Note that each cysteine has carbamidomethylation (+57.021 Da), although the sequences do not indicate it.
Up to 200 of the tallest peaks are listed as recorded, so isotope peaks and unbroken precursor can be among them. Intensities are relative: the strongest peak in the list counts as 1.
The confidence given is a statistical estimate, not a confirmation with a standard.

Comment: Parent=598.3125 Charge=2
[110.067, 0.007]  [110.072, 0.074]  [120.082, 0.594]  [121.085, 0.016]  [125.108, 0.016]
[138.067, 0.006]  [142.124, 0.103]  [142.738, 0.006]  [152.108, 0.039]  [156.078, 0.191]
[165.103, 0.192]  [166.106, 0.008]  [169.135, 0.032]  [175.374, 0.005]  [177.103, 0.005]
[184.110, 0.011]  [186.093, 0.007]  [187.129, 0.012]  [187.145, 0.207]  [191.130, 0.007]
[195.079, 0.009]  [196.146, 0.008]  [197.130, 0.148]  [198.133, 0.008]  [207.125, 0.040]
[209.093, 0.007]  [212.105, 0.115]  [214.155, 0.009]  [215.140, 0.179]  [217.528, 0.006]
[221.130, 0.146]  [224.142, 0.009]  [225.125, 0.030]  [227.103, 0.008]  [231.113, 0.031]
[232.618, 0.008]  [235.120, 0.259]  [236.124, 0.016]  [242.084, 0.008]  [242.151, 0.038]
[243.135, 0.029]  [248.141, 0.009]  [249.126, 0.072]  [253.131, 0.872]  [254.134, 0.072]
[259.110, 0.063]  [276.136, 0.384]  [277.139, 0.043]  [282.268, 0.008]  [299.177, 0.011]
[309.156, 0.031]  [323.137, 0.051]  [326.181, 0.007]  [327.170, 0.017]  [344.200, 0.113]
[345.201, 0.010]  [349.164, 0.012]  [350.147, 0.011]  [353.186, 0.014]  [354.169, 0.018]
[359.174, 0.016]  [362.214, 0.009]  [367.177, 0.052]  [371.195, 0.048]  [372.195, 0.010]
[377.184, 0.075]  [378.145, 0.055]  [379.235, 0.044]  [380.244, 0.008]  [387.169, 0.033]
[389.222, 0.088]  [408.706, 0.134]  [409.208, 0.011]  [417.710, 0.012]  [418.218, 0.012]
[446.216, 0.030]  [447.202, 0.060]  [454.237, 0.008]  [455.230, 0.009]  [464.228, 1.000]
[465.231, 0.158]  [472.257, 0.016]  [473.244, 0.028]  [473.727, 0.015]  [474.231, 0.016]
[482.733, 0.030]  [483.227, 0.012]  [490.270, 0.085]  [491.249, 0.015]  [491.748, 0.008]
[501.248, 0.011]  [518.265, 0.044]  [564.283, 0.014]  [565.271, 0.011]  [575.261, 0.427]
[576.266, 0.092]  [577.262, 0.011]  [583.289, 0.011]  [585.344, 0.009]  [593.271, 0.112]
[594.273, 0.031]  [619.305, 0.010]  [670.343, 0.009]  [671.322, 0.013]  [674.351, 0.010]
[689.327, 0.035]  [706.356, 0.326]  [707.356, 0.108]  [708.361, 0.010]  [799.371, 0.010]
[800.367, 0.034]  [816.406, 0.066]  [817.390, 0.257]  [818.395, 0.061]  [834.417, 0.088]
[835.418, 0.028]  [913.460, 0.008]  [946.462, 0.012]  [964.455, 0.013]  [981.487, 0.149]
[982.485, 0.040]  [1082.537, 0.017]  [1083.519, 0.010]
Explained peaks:
156.078 y1
253.131 y2
367.177 y3
464.228 y4
593.271 y5
706.356 y6
834.417 y7
417.710 y7^2
981.487 y8
491.249 y8^2
1082.537 y9
215.140 b2
362.214 b3
490.270 b4
138.067 y1-H2O
235.120 y2-H2O
349.164 y3-H2O
350.147 y3-NH3
446.216 y4-H2O
447.202 y4-NH3
575.261 y5-H2O
689.327 y6-NH3
816.406 y7-H2O
817.390 y7-NH3
408.706 y7-H2O^2
964.455 y8-NH3
482.733 y8-NH3^2
197.130 b2-H2O
344.200 b3-H2O
472.257 b4-H2O
473.244 b4-NH3
585.344 b5-H2O
187.145 a2
184.110 internal PN-CO
209.093 internal EP-H2O
212.105 internal PN
214.155 internal QL-CO
221.130 internal TF-CO
225.125 internal LE-H2O
227.103 internal EP
231.113 internal TF-H2O
242.151 internal QL
243.135 internal LE
248.141 internal FQ-CO
249.126 internal TF
276.136 internal FQ
309.156 internal PNP
353.186 internal QLE-H2O
359.174 internal TFQ-H2O
371.195 internal QLE
377.184 internal TFQ
389.222 internal FQL
518.265 internal FQLE
110.072 Imm-H
120.082 Imm-F
121.085 Imm-F M+1
198.133 b2-H2O M+1
236.124 y2-H2O M+1
254.134 y2 M+1
277.139 internal FQ M+1
345.201 b3-H2O M+1
372.195 internal QLE M+1
409.208 y7-H2O^2 M+1
465.231 y4 M+1
491.748 y8^2 M+1
576.266 y5-H2O M+1
594.273 y5 M+1
707.356 y6 M+1
708.361 y6 M+2
818.395 y7-NH3 M+1
835.418 y7 M+1
982.485 y8 M+1
Putative IDs:
1. LTFQLEPNPH: confident
Modified residues: none; Precursor mass error: +6.0 ppm; Source protein: Receptor tyrosine-protein kinase erbB-3 (ERBB3, P21860); Residues: 268-277; Organism: Homo sapiens; Observed mass: 1194.610 Da; Residues whose order the peaks leave open: none

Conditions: Sample: Homo sapiens. Dissociation method: HCD.